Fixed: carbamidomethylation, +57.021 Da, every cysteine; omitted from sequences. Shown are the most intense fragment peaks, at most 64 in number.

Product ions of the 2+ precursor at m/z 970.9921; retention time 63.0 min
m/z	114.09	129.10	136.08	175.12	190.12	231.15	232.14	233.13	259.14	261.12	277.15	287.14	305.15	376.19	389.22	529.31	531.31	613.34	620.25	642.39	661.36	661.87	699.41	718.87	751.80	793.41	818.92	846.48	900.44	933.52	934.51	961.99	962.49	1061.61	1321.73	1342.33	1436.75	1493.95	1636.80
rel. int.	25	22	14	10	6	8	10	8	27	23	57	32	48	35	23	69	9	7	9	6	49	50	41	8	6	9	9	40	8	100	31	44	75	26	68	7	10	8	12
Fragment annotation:
y_1 175.12
y_2 232.14
y_5 529.31
y_6 642.39
y_7 699.41
y_8 846.48
y_9 933.52
y_10 1061.61
y_10^2 531.31
y_12 1321.73
y_12^2 661.36
y_13 1436.75
y_13^2 718.87
y_15^2 818.92
y_16^2 900.44
b_2 305.15
b_3 376.19
b_5 620.25
b_2-18 287.14
a_1 114.09
a_2 277.15
p-18^2 961.99
p-17^2 962.49
int(PY-28) 233.13
int(PY) 261.12
int(PYK) 389.22
immonium Y 136.08
y_12^2 M+1 661.87
Shortlist:
  [Acetyl]-VYAEDPYKSFGLPSIGR 90%
Theoretical neutral mass: 1939.9680 Da
Mass error: +0.9 ppm
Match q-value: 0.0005
Source protein: Propionyl-CoA carboxylase alpha chain, mitochondrial (PCCA, P05165)
Residues whose order the peaks leave open: P6-Y7, P13-I15

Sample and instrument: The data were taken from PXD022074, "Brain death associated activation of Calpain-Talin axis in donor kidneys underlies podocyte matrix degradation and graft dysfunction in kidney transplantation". The sample comes from Homo sapiens. Sample details: run type: fraction series; material: kidney cortex biopsy, pooled; fraction: gel slice 10. enzyme=trypsin. The measurements were made on Q Exactive HF.